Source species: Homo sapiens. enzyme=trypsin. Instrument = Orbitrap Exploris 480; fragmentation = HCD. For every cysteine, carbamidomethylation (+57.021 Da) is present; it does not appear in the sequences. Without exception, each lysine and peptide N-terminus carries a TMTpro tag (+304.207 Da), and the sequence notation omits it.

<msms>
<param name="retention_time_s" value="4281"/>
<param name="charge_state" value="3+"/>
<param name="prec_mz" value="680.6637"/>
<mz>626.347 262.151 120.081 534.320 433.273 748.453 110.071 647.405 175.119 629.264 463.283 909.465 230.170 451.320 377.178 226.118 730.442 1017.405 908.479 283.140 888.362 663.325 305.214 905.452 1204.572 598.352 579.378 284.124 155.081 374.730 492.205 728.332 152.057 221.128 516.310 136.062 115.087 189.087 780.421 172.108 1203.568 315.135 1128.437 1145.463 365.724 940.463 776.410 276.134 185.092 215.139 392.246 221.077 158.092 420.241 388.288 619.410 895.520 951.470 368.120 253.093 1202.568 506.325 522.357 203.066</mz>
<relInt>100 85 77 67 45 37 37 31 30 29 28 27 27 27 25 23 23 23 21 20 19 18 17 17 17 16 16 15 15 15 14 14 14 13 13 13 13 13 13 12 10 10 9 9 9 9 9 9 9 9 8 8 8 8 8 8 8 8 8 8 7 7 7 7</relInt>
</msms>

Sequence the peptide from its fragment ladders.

The precursor's neutral mass is 2038.969 Da, given m/z 680.6637 and charge 3+.

y series, read from the C-terminus, beginning at water plus a proton (19.018):
y1 175.119: +156.101 = R
y2 262.151: +87.032 = S
y3 377.178: +115.027 = D
y4 492.205: +115.027 = D
y5 629.264: +137.059 = H
y6 728.332: +99.068 = V
y7 888.362: +160.030 = C(+57.02)
y8 1017.405: +129.043 = E
y9 1145.463: +128.058 = Q
From the last y ion up to MH+: 894.51 = residues left unassigned

Beginning at a proton (1.007), read the b ions from the N-terminus:
b1 433.273: +432.266 = Q with the terminal +304.21
b2 534.320: +101.047 = T
b3 647.405: +113.085 = L/I
b4 748.453: +101.048 = T
b5 895.520: +147.067 = F

matched_peptide = QTITFQECVHDDSR; calculated_mass = 2038.970 Da. Caveat: nothing in these steps tells L from I.

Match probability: 0.99
Identified fragments:
- 262.151: y2
- 120.081: imm. F
- 534.320: b2
- 433.273: b1
- 748.453: b4
- 110.071: imm. H
- 647.405: b3
- 175.119: y1
- 629.264: y5
- 377.178: y3
- 730.442: b4-18
- 1017.405: y8
- 888.362: y7
- 305.214: whole tag
- 492.205: y4
- 728.332: y6
- 516.310: b2-18
- 315.135: y5(2+)
- 1128.437: y9-17
- 1145.463: y9
- 276.134: internal FQ
- 215.139: internal TI
- 158.092: y1-17
- 619.410: a3
- 895.520: b5
- 368.120: internal HDD
- 253.093: internal HD
- 506.325: a2
- 203.066: internal DS